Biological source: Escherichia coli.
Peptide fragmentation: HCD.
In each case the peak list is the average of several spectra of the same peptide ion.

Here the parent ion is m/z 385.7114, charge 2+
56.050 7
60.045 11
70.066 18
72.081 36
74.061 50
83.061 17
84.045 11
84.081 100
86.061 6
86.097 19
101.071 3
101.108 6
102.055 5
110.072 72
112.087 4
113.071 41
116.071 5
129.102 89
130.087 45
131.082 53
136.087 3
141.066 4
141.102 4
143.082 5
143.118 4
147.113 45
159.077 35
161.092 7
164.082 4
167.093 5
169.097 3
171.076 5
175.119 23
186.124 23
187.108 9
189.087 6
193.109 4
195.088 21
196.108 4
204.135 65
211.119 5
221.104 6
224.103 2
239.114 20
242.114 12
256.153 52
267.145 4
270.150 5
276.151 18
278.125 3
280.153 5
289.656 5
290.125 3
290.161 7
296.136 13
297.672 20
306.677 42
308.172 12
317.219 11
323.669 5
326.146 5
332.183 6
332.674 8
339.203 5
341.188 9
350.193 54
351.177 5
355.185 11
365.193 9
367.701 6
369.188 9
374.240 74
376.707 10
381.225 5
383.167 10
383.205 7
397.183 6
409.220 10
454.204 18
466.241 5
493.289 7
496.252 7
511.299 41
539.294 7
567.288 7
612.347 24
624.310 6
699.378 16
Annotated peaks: 147.113 [y1], 204.135 [y2], 317.219 [y3], 374.240 [y4], 511.299 [y5], 256.153 [y5(2+)], 612.347 [y6], 306.677 [y6(2+)], 699.378 [y7], 350.193 [y7(2+)], 159.077 [b2], 397.183 [b4], 454.204 [b5], 567.288 [b6], 624.310 [b7], 129.102 [y1-H2O], 130.087 [y1-NH3], 186.124 [y2-H2O], 187.108 [y2-NH3], 297.672 [y6-H2O(2+)], 341.188 [y7-H2O(2+)], 141.066 [b2-H2O], 242.114 [b3-H2O], 131.082 [a2], 369.188 [a4], 539.294 [a6], 376.707 [precursor-H2O(2+)], 161.092 [internal ST-CO], 167.093 [internal HG-CO], 171.076 [internal ST-H2O], 189.087 [internal ST], 195.088 [internal HG], 211.119 [internal TH-CO], 221.104 [internal TH-H2O], 239.114 [internal TH], 278.125 [internal THG-H2O], 296.136 [internal THG], 308.172 [internal HGI], 326.146 [internal STH], 365.193 [internal HGIG], 383.167 [internal STHG], 409.220 [internal THGI], 60.045 [Imm-S], 74.061 [Imm-T], 84.081 [Imm-K-NH3], 86.097 [Imm-L/I], 101.108 [Imm-K], 110.072 [Imm-H]
Top candidate: ASTHGIGK (confidence 0.99)
Formula: C32H55N11O11
Share of listed intensity explained: 78%
Cleavages seen: 7 of 7
Protein: Phosphoglycerate kinase (pgk, P0A799)
Location: 149-156
Order not shown by the fragments: none